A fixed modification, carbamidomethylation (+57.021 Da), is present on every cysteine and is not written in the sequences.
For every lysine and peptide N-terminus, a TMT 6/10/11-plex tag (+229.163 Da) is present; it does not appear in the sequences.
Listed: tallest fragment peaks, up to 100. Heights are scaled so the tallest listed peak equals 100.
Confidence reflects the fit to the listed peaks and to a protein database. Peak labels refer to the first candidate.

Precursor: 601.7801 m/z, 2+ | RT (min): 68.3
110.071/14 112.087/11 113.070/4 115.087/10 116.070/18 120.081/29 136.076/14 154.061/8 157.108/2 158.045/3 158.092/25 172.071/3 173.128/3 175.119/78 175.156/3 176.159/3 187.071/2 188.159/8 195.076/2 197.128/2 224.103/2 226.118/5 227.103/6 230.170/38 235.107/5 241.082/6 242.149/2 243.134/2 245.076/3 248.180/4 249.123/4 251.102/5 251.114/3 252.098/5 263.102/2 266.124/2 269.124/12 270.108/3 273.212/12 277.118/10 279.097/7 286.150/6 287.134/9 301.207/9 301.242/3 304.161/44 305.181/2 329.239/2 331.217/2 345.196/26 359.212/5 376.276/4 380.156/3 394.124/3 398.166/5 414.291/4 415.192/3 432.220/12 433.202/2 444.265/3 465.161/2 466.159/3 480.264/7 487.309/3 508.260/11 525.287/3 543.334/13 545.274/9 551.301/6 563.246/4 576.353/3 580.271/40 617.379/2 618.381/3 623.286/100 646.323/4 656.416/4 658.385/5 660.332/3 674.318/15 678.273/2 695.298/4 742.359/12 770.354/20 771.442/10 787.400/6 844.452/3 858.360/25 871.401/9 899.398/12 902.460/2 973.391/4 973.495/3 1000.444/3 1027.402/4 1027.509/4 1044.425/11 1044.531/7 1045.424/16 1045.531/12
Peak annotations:
175.119	y1 +R
304.161	y2 +E
433.202	y3 +E
580.271	y4 +F
695.298	y5 +D
858.360	y6 +Y
345.196	b1 +D
508.260	b2 +Y
623.286	b3 +D
770.354	b4 +F
899.398	b5 +E
157.108	y1-H2O
158.092	y1-NH3
286.150	y2-H2O
287.134	y2-NH3
415.192	y3-H2O
563.246	y4-NH3
678.273	y5-NH3
480.264	a2
742.359	a4
871.401	a5
235.107	DF-CO internal
249.123	FE-CO internal
251.102	YD-CO internal
263.102	DF internal
277.118	FE internal
279.097	YD internal
112.087	Imm-R-NH3
120.081	Imm-F
136.076	Imm-Y
230.170	whole tag
Candidates:
1) DYDFEER, probability 99%
Mods: only the fixed ones; Elemental formula: C50[13C]4H76N11[15N]O19; Mass error: +0.2 ppm; Explained intensity: 60%; Bonds covered: 6 of 6; Species: Homo sapiens; Order not shown by the fragments: none

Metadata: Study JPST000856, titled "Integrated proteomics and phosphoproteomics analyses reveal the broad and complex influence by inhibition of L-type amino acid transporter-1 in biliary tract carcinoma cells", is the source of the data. The sample is from Homo sapiens. Conditions of this sample: strain: KKU-100; material: biliary tract cancer cells; extract: whole proteome. The sample was digested using trypsin. Instrument of acquisition: Q Exactive.